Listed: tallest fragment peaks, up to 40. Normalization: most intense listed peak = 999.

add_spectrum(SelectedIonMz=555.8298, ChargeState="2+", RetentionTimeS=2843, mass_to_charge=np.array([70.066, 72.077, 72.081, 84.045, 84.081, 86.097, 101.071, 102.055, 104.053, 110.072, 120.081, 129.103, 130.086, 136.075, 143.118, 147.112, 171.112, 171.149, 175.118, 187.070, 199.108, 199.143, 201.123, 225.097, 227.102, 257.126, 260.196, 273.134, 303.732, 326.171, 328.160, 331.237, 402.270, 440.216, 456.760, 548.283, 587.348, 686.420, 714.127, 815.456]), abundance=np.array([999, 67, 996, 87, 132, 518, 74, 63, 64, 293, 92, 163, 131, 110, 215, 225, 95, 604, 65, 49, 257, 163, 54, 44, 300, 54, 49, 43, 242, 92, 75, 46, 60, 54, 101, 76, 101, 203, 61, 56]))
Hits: {"VVPEVNAAALK": 0.99}
Elemental formula: C50H87N13O15 | Precursor mass error: +0.5 ppm | Protein match: Aspartate-semialdehyde dehydrogenase (asd, A0A3F3GXW5) | Position in protein: 111-121 | Organism: Fructobacillus tropaeoli | Termini: one end was not made by the enzyme
Assigned peaks: 147.112 [y1] | 260.196 [y2] | 331.237 [y3] | 402.270 [y4] | 587.348 [y6] | 686.420 [y7] | 815.456 [y8] | 456.760 [y9(2+)] | 199.143 [b2] | 129.103 [y1-H2O] | 130.086 [y1-NH3] | 171.149 [a2] | 199.108 [int. PE-CO] | 227.102 [int. PE] | 257.126 [int. NAA] | 326.171 [int. VPE] | 328.160 [int. NAAA] | 440.216 [int. PEVN] | 70.066 [imm P] | 72.081 [imm V] | 84.045 [imm E-H2O] | 84.081 [imm K-NH3] | 86.097 [imm L/I] | 102.055 [imm E]

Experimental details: This sample is of Fructobacillus tropaeoli origin. Sample conditions: strain: CRL 2034; material: cell-free extract; medium: MRSf; time: 24 h growth; extract: size-exclusion chromatography selenium peak fraction, trypsin digest. The digesting enzyme was trypsin. MS/MS on Q Exactive HF, fragmentation by HCD.